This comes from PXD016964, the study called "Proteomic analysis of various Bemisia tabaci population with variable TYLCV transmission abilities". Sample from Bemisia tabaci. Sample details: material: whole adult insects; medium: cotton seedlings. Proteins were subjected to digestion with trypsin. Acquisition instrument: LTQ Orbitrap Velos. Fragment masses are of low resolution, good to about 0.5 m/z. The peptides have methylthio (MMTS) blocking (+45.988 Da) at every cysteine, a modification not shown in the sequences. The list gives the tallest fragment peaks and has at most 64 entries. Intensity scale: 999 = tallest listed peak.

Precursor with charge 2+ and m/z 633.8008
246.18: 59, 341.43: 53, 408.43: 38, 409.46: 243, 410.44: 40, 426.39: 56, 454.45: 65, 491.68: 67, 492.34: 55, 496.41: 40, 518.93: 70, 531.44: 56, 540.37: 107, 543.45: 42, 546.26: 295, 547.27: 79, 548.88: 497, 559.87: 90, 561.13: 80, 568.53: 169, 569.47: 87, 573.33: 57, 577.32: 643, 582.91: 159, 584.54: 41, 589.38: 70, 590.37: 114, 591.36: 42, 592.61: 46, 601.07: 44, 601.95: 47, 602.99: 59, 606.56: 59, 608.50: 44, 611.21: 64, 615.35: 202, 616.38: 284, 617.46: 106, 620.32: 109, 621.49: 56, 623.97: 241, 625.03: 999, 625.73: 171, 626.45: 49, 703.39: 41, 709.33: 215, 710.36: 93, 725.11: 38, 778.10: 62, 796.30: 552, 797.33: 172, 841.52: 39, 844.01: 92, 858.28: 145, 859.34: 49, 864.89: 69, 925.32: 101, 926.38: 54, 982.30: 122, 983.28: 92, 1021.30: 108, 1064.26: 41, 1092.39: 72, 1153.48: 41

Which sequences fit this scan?
1. IGNGESYHYAR - 0.90

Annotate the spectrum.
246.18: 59 y2, 341.43: 53 unassigned, 408.43: 38 unassigned, 409.46: 243 unassigned, 410.44: 40 unassigned, 426.39: 56 unassigned, 454.45: 65 unassigned, 491.68: 67 y8++, 492.34: 55 unassigned, 496.41: 40 unassigned, 518.93: 70 unassigned, 531.44: 56 unassigned, 540.37: 107 unassigned, 543.45: 42 unassigned, 546.26: 295 y4, 547.27: 79 y4 isotope, 548.88: 497 y9++, 559.87: 90 unassigned, 561.13: 80 unassigned, 568.53: 169 unassigned, 569.47: 87 unassigned, 573.33: 57 unassigned, 577.32: 643 y10++, 582.91: 159 unassigned, 584.54: 41 unassigned, 589.38: 70 unassigned, 590.37: 114 unassigned, 591.36: 42 unassigned, 592.61: 46 unassigned, 601.07: 44 unassigned, 601.95: 47 unassigned, 602.99: 59 unassigned, 606.56: 59 unassigned, 608.50: 44 unassigned, 611.21: 64 unassigned, 615.35: 202 unassigned, 616.38: 284 unassigned, 617.46: 106 unassigned, 620.32: 109 unassigned, 621.49: 56 unassigned, 623.97: 241 unassigned, 625.03: 999 precursor-H2O++, 625.73: 171 unassigned, 626.45: 49 unassigned, 703.39: 41 unassigned, 709.33: 215 y5, 710.36: 93 y5 isotope, 725.11: 38 unassigned, 778.10: 62 unassigned, 796.30: 552 y6, 797.33: 172 y6 isotope, 841.52: 39 unassigned, 844.01: 92 unassigned, 858.28: 145 b8, 859.34: 49 b8 isotope, 864.89: 69 unassigned, 925.32: 101 y7, 926.38: 54 y7 isotope, 982.30: 122 y8, 983.28: 92 y8 isotope, 1021.30: 108 b9, 1064.26: 41 unassigned, 1092.39: 72 b10, 1153.48: 41 y10

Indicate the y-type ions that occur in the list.
y2, y4, y5, y6, y7, y8, y9 and y10.

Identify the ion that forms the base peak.
m/z 625.03 is labelled precursor-H2O++, which refers to the whole peptide after loss of water.